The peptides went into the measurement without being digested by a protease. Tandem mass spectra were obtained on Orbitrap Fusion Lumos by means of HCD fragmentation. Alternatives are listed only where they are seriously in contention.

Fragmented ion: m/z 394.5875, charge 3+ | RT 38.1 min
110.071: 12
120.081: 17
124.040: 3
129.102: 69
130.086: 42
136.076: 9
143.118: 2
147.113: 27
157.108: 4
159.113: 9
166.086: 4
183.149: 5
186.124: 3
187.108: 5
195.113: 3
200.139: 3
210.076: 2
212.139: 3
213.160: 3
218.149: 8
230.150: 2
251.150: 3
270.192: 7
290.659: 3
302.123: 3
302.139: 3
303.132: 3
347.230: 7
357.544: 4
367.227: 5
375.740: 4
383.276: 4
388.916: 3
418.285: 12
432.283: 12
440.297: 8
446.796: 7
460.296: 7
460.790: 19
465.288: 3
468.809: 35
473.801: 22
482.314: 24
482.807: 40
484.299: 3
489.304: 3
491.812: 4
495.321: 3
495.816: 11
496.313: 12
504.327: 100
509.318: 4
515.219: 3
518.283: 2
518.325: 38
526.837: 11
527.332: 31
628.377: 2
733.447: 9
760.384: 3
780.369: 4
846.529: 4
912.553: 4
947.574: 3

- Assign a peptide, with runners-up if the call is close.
  #1 RILGPRGLTAK (0.99)

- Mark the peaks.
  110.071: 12 unassigned
120.081: 17 unassigned
124.040: 3 unassigned
129.102: 69 y1-H2O
130.086: 42 y1-NH3
136.076: 9 unassigned
143.118: 2 unassigned
147.113: 27 y1
157.108: 4 unassigned
159.113: 9 unassigned
166.086: 4 unassigned
183.149: 5 unassigned
186.124: 3 unassigned
187.108: 5 unassigned
195.113: 3 unassigned
200.139: 3 y2-H2O
210.076: 2 unassigned
212.139: 3 b4-NH3^2+
213.160: 3 unassigned
218.149: 8 y2
230.150: 2 unassigned
251.150: 3 unassigned
270.192: 7 b2
290.659: 3 unassigned
302.123: 3 unassigned
302.139: 3 unassigned
303.132: 3 unassigned
347.230: 7 b6^2+
357.544: 4 unassigned
367.227: 5 b7-NH3^2+
375.740: 4 b7^2+
383.276: 4 b3
388.916: 3 precursor-NH3^3+
418.285: 12 unassigned
432.283: 12 y4
440.297: 8 b4
446.796: 7 unassigned
460.296: 7 unassigned
460.790: 19 unassigned
465.288: 3 unassigned
468.809: 35 unassigned
473.801: 22 b9-H2O^2+
482.314: 24 unassigned
482.807: 40 b9^2+
484.299: 3 unassigned
489.304: 3 y5
491.812: 4 unassigned
495.321: 3 unassigned
495.816: 11 unassigned
496.313: 12 unassigned
504.327: 100 unassigned
509.318: 4 b10-H2O^2+
515.219: 3 unassigned
518.283: 2 unassigned
518.325: 38 b10^2+
526.837: 11 unassigned
527.332: 31 unassigned
628.377: 2 y6-NH3
733.447: 9 b7-NH3
760.384: 3 unassigned
780.369: 4 unassigned
846.529: 4 b8-NH3
912.553: 4 unassigned
947.574: 3 b9-NH3

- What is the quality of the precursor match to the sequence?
  The error is +0.2 ppm, given a calculated m/z of 394.5874.

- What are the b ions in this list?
  b2, b3, b4, b6, b7, b9 and b10.

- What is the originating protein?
  KH domain-containing RNA-binding protein QKI (QKI, Q96PU8), residues 101 to 111.